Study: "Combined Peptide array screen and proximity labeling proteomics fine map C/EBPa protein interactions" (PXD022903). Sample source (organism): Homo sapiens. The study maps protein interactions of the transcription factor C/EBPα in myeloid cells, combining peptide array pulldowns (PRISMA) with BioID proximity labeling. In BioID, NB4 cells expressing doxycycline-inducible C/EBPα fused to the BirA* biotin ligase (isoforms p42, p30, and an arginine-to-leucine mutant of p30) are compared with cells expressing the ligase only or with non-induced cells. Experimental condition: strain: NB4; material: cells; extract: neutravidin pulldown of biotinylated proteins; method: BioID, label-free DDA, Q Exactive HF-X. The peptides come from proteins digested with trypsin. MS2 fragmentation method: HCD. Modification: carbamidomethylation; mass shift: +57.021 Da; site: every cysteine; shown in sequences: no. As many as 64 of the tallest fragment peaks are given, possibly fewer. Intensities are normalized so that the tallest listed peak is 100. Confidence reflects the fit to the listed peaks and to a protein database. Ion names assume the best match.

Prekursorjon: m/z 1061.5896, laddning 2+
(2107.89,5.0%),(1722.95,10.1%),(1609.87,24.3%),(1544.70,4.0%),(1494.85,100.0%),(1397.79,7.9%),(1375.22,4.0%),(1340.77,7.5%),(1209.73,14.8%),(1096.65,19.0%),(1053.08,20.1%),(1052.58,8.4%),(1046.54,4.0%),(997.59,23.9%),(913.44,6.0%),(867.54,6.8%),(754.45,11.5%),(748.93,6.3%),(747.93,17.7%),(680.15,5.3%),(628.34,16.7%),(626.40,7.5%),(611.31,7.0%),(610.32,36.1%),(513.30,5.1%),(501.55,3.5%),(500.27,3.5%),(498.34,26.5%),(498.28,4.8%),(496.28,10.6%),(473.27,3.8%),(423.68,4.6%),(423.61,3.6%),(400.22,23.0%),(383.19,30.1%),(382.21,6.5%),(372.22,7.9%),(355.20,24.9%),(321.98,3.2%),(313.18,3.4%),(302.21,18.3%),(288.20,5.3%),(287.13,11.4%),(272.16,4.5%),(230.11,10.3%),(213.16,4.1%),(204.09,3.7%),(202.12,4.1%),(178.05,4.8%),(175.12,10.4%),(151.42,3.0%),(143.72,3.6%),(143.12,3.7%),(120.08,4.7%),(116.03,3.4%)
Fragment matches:
m/z 1494.85: y13
m/z 610.32: b6-H2O
m/z 383.19: b4-NH3
m/z 498.34: y4
m/z 1609.87: y14
m/z 400.22: b4
m/z 1053.08: p-NH3^2
m/z 747.93: y13^2
m/z 628.34: b6
m/z 754.45: y6
m/z 287.13: b3
m/z 496.28: b5-NH3
m/z 175.12: y1
m/z 230.11: b2
m/z 1722.95: y15
m/z 1052.58: p-H2O^2
m/z 372.22: a4
m/z 1397.79: y12
m/z 626.40: y5
m/z 1340.77: y11
m/z 611.31: b6-NH3
m/z 867.54: y7
m/z 382.21: b4-H2O
m/z 288.20: y2
m/z 513.30: b5
m/z 272.16: int. TGL
m/z 213.16: int. LV
m/z 202.12: a2
Peptide: QTGLLDPGM[Oxidation]LVNIQQPLIR (near certain)
Mods: oxidation on M9; Formula: C93H160N26O28S; Mass error: +1.4 ppm; Backbone bonds with an ion: 13 of 18; Organism: Homo sapiens